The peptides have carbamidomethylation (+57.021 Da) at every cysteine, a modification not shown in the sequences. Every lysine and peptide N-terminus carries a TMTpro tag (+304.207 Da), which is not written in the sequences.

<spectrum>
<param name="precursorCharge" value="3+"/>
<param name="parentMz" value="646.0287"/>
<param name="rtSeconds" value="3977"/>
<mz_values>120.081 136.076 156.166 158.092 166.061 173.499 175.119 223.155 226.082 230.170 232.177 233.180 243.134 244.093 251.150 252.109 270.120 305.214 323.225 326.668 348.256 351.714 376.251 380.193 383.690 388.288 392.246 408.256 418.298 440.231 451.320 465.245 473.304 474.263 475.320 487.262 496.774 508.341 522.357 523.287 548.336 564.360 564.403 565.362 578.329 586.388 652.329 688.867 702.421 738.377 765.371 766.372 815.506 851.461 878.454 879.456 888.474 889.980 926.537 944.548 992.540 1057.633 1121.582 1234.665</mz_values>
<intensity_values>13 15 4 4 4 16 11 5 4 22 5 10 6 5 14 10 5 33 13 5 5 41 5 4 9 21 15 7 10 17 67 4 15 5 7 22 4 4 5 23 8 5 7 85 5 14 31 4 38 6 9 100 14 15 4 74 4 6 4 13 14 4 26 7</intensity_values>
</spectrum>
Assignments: [(223.155, "internal-LH-CO"), (226.082, "internal-EN-H2O"), (243.134, "internal-IE"), (244.093, "internal-EN"), (251.150, "internal-LH"), (252.109, "internal-HN"), (305.214, "intact tag"), (351.714, "y3++"), (380.193, "internal-ELH"), (392.246, "b1"), (408.256, "y4++"), (451.320, "y1"), (523.287, "b2"), (548.336, "y2-NH3"), (565.362, "y2"), (652.329, "b3"), (702.421, "y3"), (738.377, "a4"), (766.372, "b4"), (815.506, "y4"), (851.461, "a5"), (879.456, "b5"), (926.537, "y5-H2O"), (944.548, "y5"), (992.540, "b6"), (1057.633, "y6"), (1121.582, "b7"), (1234.665, "b8")]
Best candidate: SMENLIELHNK (0.99)
Modifications: only the fixed ones; Intensity explained: 68%; Bond coverage: 10 of 10; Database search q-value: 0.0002; Source protein: Tubby-like protein (Tulp3, F1M656); Measured neutral mass: 1935.064 Da

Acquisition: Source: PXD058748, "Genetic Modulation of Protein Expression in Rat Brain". Sample from Rattus norvegicus. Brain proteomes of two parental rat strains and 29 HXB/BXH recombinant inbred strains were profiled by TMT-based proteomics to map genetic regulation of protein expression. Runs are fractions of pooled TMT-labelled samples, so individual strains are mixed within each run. Sample details: material: whole brain. Enzymatic digestion was performed using trypsin. Acquisition: HCD on Orbitrap Fusion.